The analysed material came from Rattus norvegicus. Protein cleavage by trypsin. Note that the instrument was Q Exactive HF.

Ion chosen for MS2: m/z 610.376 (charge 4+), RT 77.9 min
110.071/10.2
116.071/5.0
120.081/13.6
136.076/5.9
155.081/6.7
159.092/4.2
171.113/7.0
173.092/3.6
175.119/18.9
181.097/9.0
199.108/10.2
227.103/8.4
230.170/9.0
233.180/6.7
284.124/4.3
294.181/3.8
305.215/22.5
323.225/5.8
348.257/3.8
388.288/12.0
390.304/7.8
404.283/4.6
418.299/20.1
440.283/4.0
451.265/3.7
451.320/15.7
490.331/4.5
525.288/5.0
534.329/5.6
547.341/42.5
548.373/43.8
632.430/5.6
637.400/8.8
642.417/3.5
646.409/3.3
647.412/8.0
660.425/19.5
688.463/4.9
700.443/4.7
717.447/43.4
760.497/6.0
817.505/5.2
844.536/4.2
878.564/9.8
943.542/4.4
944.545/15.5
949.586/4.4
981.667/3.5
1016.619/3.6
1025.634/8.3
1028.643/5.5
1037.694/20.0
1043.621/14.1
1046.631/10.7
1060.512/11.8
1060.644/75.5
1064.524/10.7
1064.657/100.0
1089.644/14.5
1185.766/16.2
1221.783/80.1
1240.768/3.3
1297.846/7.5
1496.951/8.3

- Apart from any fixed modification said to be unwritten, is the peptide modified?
  Yes, specifically a TMTpro tag on the N-terminus, a TMTpro tag on K12 and a TMTpro tag on K14.

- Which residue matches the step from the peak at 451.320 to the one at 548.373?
  Peak-to-peak difference 97.053; matches proline (P), residue mass 97.053.

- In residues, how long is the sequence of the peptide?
  Its length is 14 residues.

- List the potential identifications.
  (tmtpro)-IEIGPEPTLFGK(tmtpro)PK(tmtpro)
Posterior probability: 99%

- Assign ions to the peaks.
  120.081	F immonium
284.124	internal-GPE
305.215	whole tag
390.304	a1
418.299	b1
451.320	y1
547.341	b2
548.373	y2
632.430	a3
637.400	internal-FGK(tmtpro)
642.417	b3-H2O
660.425	b3
717.447	b4
943.542	b6
1037.694	y4
1297.846	y6

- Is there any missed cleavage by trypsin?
  None were missed.

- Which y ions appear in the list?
  y1, y2, y4 and y6.